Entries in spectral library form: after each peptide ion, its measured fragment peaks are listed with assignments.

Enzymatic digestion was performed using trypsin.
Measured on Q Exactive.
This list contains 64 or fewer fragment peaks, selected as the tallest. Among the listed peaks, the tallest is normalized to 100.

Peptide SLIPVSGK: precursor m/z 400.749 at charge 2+
173.129 ; intensité 100 (a2),
291.167 ; intensité 71 (y3),
487.289 ; intensité 69 (y5),
201.124 ; intensité 42 (b2),
129.103 ; intensité 39 (y1-H2O),
556.256 ; intensité 32,
169.134 ; intensité 24 (internal PV-CO),
217.137 ; intensité 23,
147.113 ; intensité 22 (y1),
136.076 ; intensité 19,
104.054 ; intensité 18,
197.129 ; intensité 17 (internal PV),
172.116 ; intensité 17,
175.119 ; intensité 15,
204.135 ; intensité 15 (y2),
130.087 ; intensité 13 (y1-NH3),
600.373 ; intensité 12 (y6),
185.165 ; intensité 12,
284.161 ; intensité 11 (internal PVS),
321.158 ; intensité 10,
317.176 ; intensité 10,
669.338 ; intensité 10,
390.236 ; intensité 8 (y4),
120.081 ; intensité 8,
110.072 ; intensité 7,
157.134 ; intensité 6,
213.160 ; intensité 5,
315.179 ; intensité 4,
206.093 ; intensité 4,
128.107 ; intensité 4,
431.260 ; intensité 4,
211.144 ; intensité 4 (internal IP),
189.124 ; intensité 4,
261.156 ; intensité 4,
257.161 ; intensité 4,
273.156 ; intensité 3 (y3-H2O),
469.279 ; intensité 3 (y5-H2O),
170.060 ; intensité 3,
258.145 ; intensité 3,
371.240 ; intensité 3,
191.085 ; intensité 3,
219.080 ; intensité 3,
143.082 ; intensité 3,
275.171 ; intensité 3,
359.192 ; intensité 3,
130.066 ; intensité 3,
199.181 ; intensité 3,
341.184 ; intensité 3 (internal PVSG),
338.183 ; intensité 3,
244.109 ; intensité 3,
187.109 ; intensité 3 (y2-NH3),
159.077 ; intensité 2,
102.055 ; intensité 2,
143.119 ; intensité 2,
617.338 ; intensité 2,
323.174 ; intensité 2,
688.380 ; intensité 2,
185.129 ; intensité 2,
115.087 ; intensité 2,
469.220 ; intensité 2,
642.453 ; intensité 1,
240.135 ; intensité 1,
221.129 ; intensité 1,
251.151 ; intensité 1
Probability correct: 99%

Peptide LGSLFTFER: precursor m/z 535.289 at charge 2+
699.347 ; intensité 100 (y5),
120.081 ; intensité 77 (F immonium),
956.486 ; intensité 74 (y8),
552.279 ; intensité 59 (y4),
175.120 ; intensité 55 (y1),
171.113 ; intensité 43 (b2),
173.129 ; intensité 40 (internal SL-CO),
240.135 ; intensité 40 (b3-H2O),
258.145 ; intensité 31 (b3),
899.467 ; intensité 28 (y7),
812.432 ; intensité 22 (y6),
249.124 ; intensité 20 (internal FT),
451.231 ; intensité 17 (y3),
143.119 ; intensité 15 (a2),
221.130 ; intensité 13 (internal FT-CO),
287.135 ; intensité 13 (y2-NH3),
938.465 ; intensité 13,
129.103 ; intensité 12,
434.204 ; intensité 12 (y3-NH3),
158.093 ; intensité 12 (y1-NH3),
212.140 ; intensité 11,
155.118 ; intensité 11,
299.063 ; intensité 10,
205.098 ; intensité 10,
201.124 ; intensité 9 (internal SL),
269.126 ; intensité 9,
304.163 ; intensité 9 (y2),
682.327 ; intensité 9 (y5-NH3),
233.165 ; intensité 9 (internal LF-CO),
136.076 ; intensité 8,
353.197 ; intensité 8,
325.224 ; intensité 7,
101.071 ; intensité 7,
378.176 ; intensité 7,
231.113 ; intensité 7 (internal FT-H2O),
277.119 ; intensité 6 (internal FE),
681.335 ; intensité 6 (y5-H2O),
112.087 ; intensité 6 (R-NH3 immonium),
126.092 ; intensité 6,
110.072 ; intensité 6,
203.104 ; intensité 6,
116.071 ; intensité 6,
343.234 ; intensité 5,
230.151 ; intensité 5 (a3),
213.124 ; intensité 5,
261.161 ; intensité 5 (internal LF),
145.061 ; intensité 5 (internal GS),
147.113 ; intensité 5,
470.240 ; intensité 5,
167.056 ; intensité 4,
360.193 ; intensité 3,
416.195 ; intensité 3,
129.066 ; intensité 3,
247.144 ; intensité 3,
130.087 ; intensité 3,
581.342 ; intensité 3,
330.182 ; intensité 3,
169.134 ; intensité 2,
197.129 ; intensité 2,
654.339 ; intensité 2,
215.140 ; intensité 2,
655.323 ; intensité 2,
115.087 ; intensité 2,
508.259 ; intensité 2
Probability correct: 99%